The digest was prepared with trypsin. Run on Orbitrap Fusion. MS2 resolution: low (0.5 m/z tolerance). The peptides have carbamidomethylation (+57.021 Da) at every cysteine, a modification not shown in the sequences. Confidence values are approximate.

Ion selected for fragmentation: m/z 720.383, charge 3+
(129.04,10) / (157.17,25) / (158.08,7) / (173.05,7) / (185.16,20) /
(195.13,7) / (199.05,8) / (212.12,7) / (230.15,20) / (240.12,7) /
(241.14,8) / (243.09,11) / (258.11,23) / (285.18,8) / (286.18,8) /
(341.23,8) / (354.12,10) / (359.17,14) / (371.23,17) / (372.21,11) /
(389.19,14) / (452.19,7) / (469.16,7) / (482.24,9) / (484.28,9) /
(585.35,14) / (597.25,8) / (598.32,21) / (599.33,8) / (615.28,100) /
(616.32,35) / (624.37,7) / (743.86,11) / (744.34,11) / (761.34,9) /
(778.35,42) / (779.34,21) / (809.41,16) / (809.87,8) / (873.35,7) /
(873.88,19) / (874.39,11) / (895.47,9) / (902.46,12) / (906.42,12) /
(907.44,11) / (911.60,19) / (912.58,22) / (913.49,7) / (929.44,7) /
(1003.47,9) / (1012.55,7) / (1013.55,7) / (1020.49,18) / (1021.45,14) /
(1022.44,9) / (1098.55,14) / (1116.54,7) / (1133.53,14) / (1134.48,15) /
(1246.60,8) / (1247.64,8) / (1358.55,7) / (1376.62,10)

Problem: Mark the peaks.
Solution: 129.04 y(1)-H2O+; 157.17 a(2)+; 185.16 b(2)+; 195.13 y(3)++; 258.11 y(2)-NH3+ or a(3)+; 286.18 b(3)+; 371.23 y(3)-H2O+; 389.19 y(3)+; 597.25 y(5)-H2O+; 598.32 y(5)-NH3+; 599.33 y(5)-NH3+ isotope; 615.28 y(5)+; 616.32 y(5)+ isotope; 743.86 y(12)-NH3++ or y(12)-H2O++; 761.34 y(6)-NH3+; 778.35 y(6)+; 779.34 y(6)+ isotope; 809.41 y(13)++; 873.88 y(14)++; 895.47 b(8)-H2O+; 906.42 y(7)+; 913.49 b(8)+; 1003.47 y(8)-NH3+; 1020.49 y(8)+; 1021.45 y(8)+ isotope; 1116.54 y(9)-NH3+; 1133.53 y(9)+; 1246.60 y(10)+

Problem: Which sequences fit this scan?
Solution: LATQELQELLNKYPENQK
Estimated probability: 99%